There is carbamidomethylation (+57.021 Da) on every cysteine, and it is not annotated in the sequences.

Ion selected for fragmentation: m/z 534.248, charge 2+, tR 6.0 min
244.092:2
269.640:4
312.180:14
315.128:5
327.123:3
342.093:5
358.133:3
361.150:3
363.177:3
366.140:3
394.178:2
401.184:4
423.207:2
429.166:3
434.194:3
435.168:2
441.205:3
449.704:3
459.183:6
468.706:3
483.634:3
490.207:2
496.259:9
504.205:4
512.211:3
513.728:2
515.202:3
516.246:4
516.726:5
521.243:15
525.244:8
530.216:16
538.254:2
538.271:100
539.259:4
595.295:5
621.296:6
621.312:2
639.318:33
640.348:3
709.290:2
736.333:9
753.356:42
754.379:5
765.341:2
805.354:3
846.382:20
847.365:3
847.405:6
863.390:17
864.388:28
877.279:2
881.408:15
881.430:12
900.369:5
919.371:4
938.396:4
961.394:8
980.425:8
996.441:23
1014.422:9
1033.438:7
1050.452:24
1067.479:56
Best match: ADQNTPEHR
P(correct): 0.99
Chemical formula: C42H66N16O17; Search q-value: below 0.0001; Measured neutral mass: 1066.481 Da; Residues the ladder does not order: P6-E7, H8-R9
Fragment assignments:
244.092 int(DQ)
269.640 y4^2
312.180 y2
315.128 b3
358.133 int(DQN)
423.207 y3-H2O
429.166 b4
441.205 int(QNTP)
459.183 int(DQNT)
490.207 y8-NH3^2
512.211 b5-H2O
521.243 y4-NH3
525.244 parent-H2O^2
530.216 b5
538.271 y4
621.312 y5-H2O
639.318 y5
736.333 y6-NH3
753.356 y6
864.388 y7-NH3
881.430 y7
996.441 y8
1067.479 parent

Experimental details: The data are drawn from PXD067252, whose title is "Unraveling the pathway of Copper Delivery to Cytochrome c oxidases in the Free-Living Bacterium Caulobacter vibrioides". This sample is of Caulobacter vibrioides NA1000 origin. Experimental condition: strain: NA1000; material: whole cells. Proteins were digested with trypsin. For these measurements the instrument was timsTOF Pro.